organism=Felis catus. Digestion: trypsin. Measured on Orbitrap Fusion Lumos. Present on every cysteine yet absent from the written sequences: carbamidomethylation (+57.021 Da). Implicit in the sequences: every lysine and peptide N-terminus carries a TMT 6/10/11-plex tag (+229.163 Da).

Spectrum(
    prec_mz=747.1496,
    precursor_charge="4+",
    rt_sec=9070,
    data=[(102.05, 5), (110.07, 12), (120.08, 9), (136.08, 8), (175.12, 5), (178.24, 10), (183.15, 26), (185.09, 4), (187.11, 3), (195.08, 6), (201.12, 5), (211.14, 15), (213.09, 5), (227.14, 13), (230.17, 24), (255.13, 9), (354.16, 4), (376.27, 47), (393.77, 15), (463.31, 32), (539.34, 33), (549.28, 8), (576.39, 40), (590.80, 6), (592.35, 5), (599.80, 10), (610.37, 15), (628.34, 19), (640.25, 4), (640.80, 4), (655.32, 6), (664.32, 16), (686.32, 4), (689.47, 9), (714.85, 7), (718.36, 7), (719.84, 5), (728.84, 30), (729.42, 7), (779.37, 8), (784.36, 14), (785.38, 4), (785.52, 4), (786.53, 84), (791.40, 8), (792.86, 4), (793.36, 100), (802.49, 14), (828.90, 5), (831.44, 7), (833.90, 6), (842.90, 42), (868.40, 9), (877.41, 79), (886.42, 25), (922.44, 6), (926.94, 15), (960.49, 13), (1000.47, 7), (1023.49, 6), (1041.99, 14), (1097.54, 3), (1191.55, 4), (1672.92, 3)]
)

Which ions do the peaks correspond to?
y1+ = 376.27 | y2+ = 463.31 | y3+ = 576.39 | y4+ = 689.47 | y5+ = 786.53 | y5++ = 393.77 | b4+ = 718.36 | b5+ = 831.44 | b6+ = 960.49 | b7+ = 1097.54 | b7++ = 549.28 | b8++ = 599.80 | b9++ = 664.32 | b10++ = 728.84 | b11++ = 793.36 | b12++ = 842.90 | b13++ = 886.42 | b15++ = 1000.47 | b8-H2O++ = 590.80 | b9-H2O++ = 655.32 | b10-H2O++ = 719.84 | b11-H2O++ = 784.36 | b12-H2O++ = 833.90 | b13-H2O++ = 877.41 | b14-H2O++ = 926.94 | b16-H2O++ = 1041.99 | PI-CO internal = 183.15 | VS internal = 187.11 | TV internal = 201.12 | PI internal = 211.14 | immonium E = 102.05 | immonium H = 110.07 | tag ion = 230.17

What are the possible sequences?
{"MEEVLEHTEEEVSVETVPILSK": 0.99}

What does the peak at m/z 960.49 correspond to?
m/z 960.49 is assigned as b6+, that is, the first 6 residues (MEEVLE), charge 1+.